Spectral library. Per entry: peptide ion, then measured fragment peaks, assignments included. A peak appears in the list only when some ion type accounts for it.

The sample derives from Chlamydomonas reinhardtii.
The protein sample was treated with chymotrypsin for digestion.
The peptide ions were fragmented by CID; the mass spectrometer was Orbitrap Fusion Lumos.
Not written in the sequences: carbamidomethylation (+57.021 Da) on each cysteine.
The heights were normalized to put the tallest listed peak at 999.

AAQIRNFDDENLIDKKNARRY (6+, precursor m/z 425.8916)
```text
182.08 = 89 [y1]
270.67 = 35 [b5^2]
312.52 = 270 [y7^3]
327.69 = 51 [b6^2]
388.56 = 369 [y9^3]
392.71 = 45 [b7-NH3^2]
401.22 = 127 [b7^2]
414.05 = 29 [y20^6]
458.73 = 176 [b8^2]
464.27 = 999 [y11^3]
507.24 = 55 [b9-H2O^2]
507.28 = 148 [y12^3]
507.62 = 157 [y12^3 M+1]
516.25 = 348 [b9^2]
525.79 = 157 [y8^2]
545.63 = 383 [y13^3]
545.96 = 427 [y13^3 M+1]
580.77 = 94 [b10^2]
628.79 = 51 [b11-H2O^2]
637.79 = 93 [b11^2]
694.33 = 45 [b12^2]
694.83 = 50 [b12^2 M+1]
```
Match confidence: confident, 99%

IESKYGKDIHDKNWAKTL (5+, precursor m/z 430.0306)
```text
215.14 = 86 [a2]
243.13 = 86 [b2]
361.24 = 14 [y3]
371.53 = 21 [y9^3]
371.87 = 24 [y9^3 M+1]
391.21 = 15 [b10^3]
391.54 = 18 [b10^3 M+1]
409.23 = 999 [y10^3]
432.28 = 13 [y4]
452.23 = 40 [b8-H2O^2]
461.24 = 607 [b8^2]
472.25 = 42 [b12^3]
488.27 = 51 [y8^2]
500.26 = 88 [internal KNWA]
556.79 = 28 [y9^2]
563.63 = 43 [y14^3]
```
Match confidence: confident, 99%